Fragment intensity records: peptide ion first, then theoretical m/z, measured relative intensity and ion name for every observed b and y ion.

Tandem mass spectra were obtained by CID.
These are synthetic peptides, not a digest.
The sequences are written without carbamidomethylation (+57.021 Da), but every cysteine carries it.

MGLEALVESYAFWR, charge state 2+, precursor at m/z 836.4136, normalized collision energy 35
302.1533:2.0 b3
361.1983:17.0 y2
431.1959:5.0 b4
502.2330:8.0 b5
508.2667:40.0 y3
579.3038:37.0 y4
585.8007:1.0 y9++
615.3171:25.0 b6
621.3193:2.0 y10++
685.8406:1.0 y11++
714.3855:34.0 b7
742.3671:33.0 y5
829.3992:32.0 y6
843.4280:6.0 b8
930.4601:13.0 b9
958.4418:100.0 y7
1057.5101:84.0 y8
1093.5234:9.0 b10
1164.5605:25.0 b11
1170.5942:34.0 y9
1241.6313:19.0 y10
1311.6289:13.0 b12
1370.6740:5.0 y11
1497.7083:7.0 b13

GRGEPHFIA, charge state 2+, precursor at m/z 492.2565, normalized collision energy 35
203.1390:2.0 y2
317.6564:15.0 b6++
350.2074:2.0 y3
391.1906:83.0 b7++
400.1939:17.0 b4
447.7327:100.0 b8++
463.7458:2.0 y8++
584.3191:9.0 y5
634.3056:11.0 b6
770.3832:1.0 y7
781.3740:4.0 b7

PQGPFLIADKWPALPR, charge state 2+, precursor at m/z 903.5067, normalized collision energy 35
272.1717:6.0 y2
283.1401:2.0 b3
385.2558:6.0 y3
456.2929:4.0 y4
527.2612:5.0 b5
553.3456:77.0 y5
583.8376:1.0 y10++
640.3453:22.0 b6
711.3824:3.0 b13++
713.9139:6.0 y12++
739.4250:44.0 y6
753.4294:21.0 b7
762.4403:24.0 y13++
767.9245:2.0 b14++
790.9510:100.0 y14++
824.4665:10.0 b8
854.9803:10.0 y15++
867.5200:67.0 y7
939.4935:34.0 b9
982.5469:26.0 y8
1053.5840:65.0 y9
1067.5884:19.0 b10
1166.6681:45.0 y10
1253.6677:27.0 b11
1279.7521:10.0 y11
1350.7205:1.0 b12
1421.7576:2.0 b13
1426.8206:2.0 y12
1523.8733:5.0 y13
1534.8417:12.0 b14
1580.8948:13.0 y14

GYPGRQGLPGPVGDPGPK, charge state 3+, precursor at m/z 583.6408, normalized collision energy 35
221.0921:1.8 b2
244.1656:3.6 y2
383.7083:9.1 y8++
398.2398:45.5 y4
415.2194:23.6 b8++
460.7455:100.0 y10++
463.7458:5.5 b9++
492.2565:12.7 b10++
513.2667:3.6 y5
517.2875:5.5 y11++
531.2674:7.3 b5
540.7829:3.6 b11++
545.7982:3.6 y12++
570.2882:5.5 y6
609.8275:3.6 y13++
669.3566:1.8 y7
676.3413:49.1 b14++
716.3475:7.3 b7
724.8677:3.6 b15++
753.3784:78.2 b16++
764.9152:60.0 y16++
766.4094:14.6 y8
823.4308:5.5 y9
829.4315:49.1 b8
920.4836:14.6 y10
983.5057:3.6 b10

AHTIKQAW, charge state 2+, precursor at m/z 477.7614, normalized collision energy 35
205.0972:23.1 y1
209.1033:69.2 b2
276.1343:7.7 y2
310.1510:15.4 b3
375.7165:15.4 b7++
442.2429:30.8 y7++
532.2878:7.7 y4
645.3719:23.1 y5
746.4196:100.0 y6
750.4257:30.8 b7

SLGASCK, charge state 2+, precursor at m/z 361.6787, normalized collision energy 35
147.1128:4.0 y1
201.1234:45.0 b2
233.1099:2.0 y4++
258.1448:3.0 b3
318.1627:2.0 y6++
329.1819:5.0 b4
394.1755:7.0 y3
465.2126:4.0 y4
522.2341:100.0 y5

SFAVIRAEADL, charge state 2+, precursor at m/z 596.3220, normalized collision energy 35
235.1077:18.0 b2
247.1288:16.0 y2
306.1448:26.0 b3
318.1660:15.0 y3
394.2191:2.0 y7++
405.2133:25.0 b4
437.7427:12.0 b8++
443.7533:2.0 y8++
447.2086:6.0 y4
473.2613:6.0 b9++
479.2718:6.0 y9++
518.2973:31.0 b5
530.7747:100.0 b10++
552.8060:15.0 y10++
674.3984:52.0 b6
745.4355:17.0 b7
787.4308:65.0 y7
874.4781:64.0 b8
886.4993:23.0 y8
945.5153:44.0 b9
957.5364:38.0 y9
1060.5422:22.0 b10

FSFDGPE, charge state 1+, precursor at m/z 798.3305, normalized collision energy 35
235.1077:6.0 b2
245.1132:38.0 y2
302.1347:38.0 y3
382.1761:2.0 b3
417.1616:48.0 y4
497.2031:100.0 b4
554.2245:63.0 b5
564.2300:79.0 y5
651.2773:27.0 b6

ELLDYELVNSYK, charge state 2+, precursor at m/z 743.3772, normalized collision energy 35
243.1339:10.0 b2
310.1761:9.0 y2
356.2180:6.0 b3
397.2082:20.0 y3
471.2449:9.0 b4
508.2584:3.0 y8++
511.2511:100.0 y4
565.7719:1.0 y9++
610.3195:60.0 y5
622.3139:22.0 y10++
634.3083:17.0 b5
678.8559:3.0 y11++
723.4036:59.0 y6
763.3509:11.0 b6
852.4462:79.0 y7
876.4349:17.0 b7
975.5034:27.0 b8
1015.5095:62.0 y8
1089.5463:9.0 b9
1130.5364:67.0 y9
1176.5782:5.0 b10
1243.6205:42.0 y10
1339.6416:4.0 b11